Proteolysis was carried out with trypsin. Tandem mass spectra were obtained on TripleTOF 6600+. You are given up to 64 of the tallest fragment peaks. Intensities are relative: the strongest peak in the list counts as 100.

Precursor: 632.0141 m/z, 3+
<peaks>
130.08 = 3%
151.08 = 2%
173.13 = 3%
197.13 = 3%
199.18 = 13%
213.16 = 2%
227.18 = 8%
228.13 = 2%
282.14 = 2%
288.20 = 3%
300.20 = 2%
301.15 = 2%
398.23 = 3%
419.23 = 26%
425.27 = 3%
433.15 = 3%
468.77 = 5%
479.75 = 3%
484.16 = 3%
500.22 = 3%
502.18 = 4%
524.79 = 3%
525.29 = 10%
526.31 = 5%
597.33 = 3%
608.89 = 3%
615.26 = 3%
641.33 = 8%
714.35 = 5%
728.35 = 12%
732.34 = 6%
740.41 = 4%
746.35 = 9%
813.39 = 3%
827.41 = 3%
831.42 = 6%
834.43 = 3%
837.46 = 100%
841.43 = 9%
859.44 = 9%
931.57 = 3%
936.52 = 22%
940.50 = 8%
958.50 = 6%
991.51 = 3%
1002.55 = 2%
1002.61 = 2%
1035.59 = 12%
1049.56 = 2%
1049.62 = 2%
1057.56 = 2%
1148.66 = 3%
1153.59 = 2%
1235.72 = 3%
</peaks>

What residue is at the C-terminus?
Arginine, i.e. R.

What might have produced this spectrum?
LLDTDTSIVVPVDTHIR
Probability: 99%

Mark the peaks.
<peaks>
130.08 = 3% unassigned
151.08 = 2% unassigned
173.13 = 3% unassigned
197.13 = 3% int. VP
199.18 = 13% a(2)
213.16 = 2% int. IV
227.18 = 8% b(2)
228.13 = 2% unassigned
282.14 = 2% unassigned
288.20 = 3% y(2)
300.20 = 2% unassigned
301.15 = 2% unassigned
398.23 = 3% unassigned
419.23 = 26% y(7)++
425.27 = 3% y(3)
433.15 = 3% int. DTDT
468.77 = 5% y(8)++
479.75 = 3% unassigned
484.16 = 3% unassigned
500.22 = 3% unassigned
502.18 = 4% unassigned
524.79 = 3% unassigned
525.29 = 10% unassigned
526.31 = 5% y(4)
597.33 = 3% unassigned
608.89 = 3% unassigned
615.26 = 3% unassigned
641.33 = 8% y(5)
714.35 = 5% unassigned
728.35 = 12% b(7)-H2O
732.34 = 6% unassigned
740.41 = 4% y(6)
746.35 = 9% b(7)
813.39 = 3% unassigned
827.41 = 3% unassigned
831.42 = 6% unassigned
834.43 = 3% y(15)++
837.46 = 100% y(7)
841.43 = 9% b(8)-H2O
859.44 = 9% b(8)
931.57 = 3% unassigned
936.52 = 22% y(8)
940.50 = 8% b(9)-H2O
958.50 = 6% b(9)
991.51 = 3% unassigned
1002.55 = 2% unassigned
1002.61 = 2% unassigned
1035.59 = 12% y(9)
1049.56 = 2% unassigned
1049.62 = 2% unassigned
1057.56 = 2% b(10)
1148.66 = 3% y(10)
1153.59 = 2% unassigned
1235.72 = 3% y(11)
</peaks>